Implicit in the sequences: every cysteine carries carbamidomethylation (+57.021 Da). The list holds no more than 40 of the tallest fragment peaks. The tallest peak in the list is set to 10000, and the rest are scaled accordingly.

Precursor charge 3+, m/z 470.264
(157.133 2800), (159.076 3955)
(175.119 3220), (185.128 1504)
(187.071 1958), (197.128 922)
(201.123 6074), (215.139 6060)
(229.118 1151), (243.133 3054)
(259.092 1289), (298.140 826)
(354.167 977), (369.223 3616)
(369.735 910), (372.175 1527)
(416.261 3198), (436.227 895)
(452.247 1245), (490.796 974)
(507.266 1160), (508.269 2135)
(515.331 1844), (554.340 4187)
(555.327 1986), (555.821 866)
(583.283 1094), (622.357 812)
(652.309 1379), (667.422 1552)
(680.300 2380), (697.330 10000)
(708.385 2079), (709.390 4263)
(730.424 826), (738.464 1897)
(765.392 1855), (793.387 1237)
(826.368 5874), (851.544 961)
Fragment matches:
175.119	y1 +R
369.223	y3 +PP
554.340	y5 +GK
667.422	y6 +L
738.464	y7 +A
369.735	y7²⁺
851.544	y8 +L
490.796	y9²⁺ +E
555.327	y10²⁺ +E
187.071	b2 +DA
159.076	a2
354.167	internal LEE-H2O
372.175	internal LEE
Proposed sequence: DALEELALGKPPR
Confidence in the match: 99%
Modifications: none | Formula: C62H105N17O20 | Monoisotopic mass: 1407.7722 Da | Intensity explained: 29% | Bonds covered: 9 of 12 | Taxon: Ruegeria pomeroyi | Measured neutral mass: 1407.770 Da

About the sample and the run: The study's record names Alteromonas macleodii and Ruegeria pomeroyi DSS-3. The sample: strain: DSS-3; material: cells; medium: acetate. Proteins were digested with trypsin. Run on Orbitrap Fusion.